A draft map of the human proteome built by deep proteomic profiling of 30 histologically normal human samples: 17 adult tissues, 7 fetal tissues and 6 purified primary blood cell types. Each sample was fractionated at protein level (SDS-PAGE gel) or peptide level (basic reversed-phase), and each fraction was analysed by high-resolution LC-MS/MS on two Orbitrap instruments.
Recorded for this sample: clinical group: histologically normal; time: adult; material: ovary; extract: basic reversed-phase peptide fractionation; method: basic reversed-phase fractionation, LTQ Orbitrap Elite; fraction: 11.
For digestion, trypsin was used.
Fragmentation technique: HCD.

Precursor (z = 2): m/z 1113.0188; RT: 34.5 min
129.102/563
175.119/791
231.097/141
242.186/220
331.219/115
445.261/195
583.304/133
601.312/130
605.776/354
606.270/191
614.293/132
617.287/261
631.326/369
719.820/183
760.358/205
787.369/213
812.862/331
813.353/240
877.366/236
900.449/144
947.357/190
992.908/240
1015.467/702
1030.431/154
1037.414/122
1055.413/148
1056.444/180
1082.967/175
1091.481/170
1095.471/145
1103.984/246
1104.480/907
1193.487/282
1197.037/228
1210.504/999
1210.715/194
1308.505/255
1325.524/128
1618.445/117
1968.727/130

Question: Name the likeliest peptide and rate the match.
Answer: LKTEEGEIDYSAEEGENRR 99%

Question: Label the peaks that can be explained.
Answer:
  175.12 y1
  631.33 y5
  605.78 y10^2
  812.86 y14^2
  242.19 b2
  787.37 b7
  760.36 y6
  445.26 y3
  719.82 y12^2
  583.30 b5-18
  614.29 y5-17
  601.31 b5
  331.22 y2

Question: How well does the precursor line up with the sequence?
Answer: The calculated value is m/z 1113.0195, and the resulting error is -0.6 ppm.

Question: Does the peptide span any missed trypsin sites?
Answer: Cleavage was missed after K2 and R18, for a total of 2.